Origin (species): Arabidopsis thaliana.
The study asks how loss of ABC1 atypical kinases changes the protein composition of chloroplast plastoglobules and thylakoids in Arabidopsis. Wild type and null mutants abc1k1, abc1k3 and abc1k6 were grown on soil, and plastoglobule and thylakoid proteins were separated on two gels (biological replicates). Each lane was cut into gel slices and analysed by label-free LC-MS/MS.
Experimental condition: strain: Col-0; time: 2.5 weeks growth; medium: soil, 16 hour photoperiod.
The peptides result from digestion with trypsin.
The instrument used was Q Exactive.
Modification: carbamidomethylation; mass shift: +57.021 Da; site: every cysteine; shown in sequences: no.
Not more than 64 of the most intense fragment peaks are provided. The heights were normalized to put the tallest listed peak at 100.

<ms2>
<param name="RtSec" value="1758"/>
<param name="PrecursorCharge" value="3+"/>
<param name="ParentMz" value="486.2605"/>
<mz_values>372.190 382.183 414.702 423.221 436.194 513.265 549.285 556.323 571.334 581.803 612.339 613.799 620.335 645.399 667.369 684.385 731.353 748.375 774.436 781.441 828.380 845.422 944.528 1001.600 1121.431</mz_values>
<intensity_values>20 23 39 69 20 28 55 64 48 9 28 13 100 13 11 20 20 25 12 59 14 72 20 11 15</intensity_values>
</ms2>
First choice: IVQGDVPQALM[Oxidation]NR
Confidence in the match: high
Chemical formula: C61H105N19O20S; Intensity explained: 54%; Backbone bonds with an ion: 5 of 12
Ions assigned: y7 at 845.422; y7^2 at 423.221; y5-CH4SO at 556.323; y4 at 549.285; y7-NH3^2 at 414.702; b6 at 612.339; b5 at 513.265; y6 at 748.375; y6-NH3 at 731.353; y3 at 436.194; y11-H2O^2 at 613.799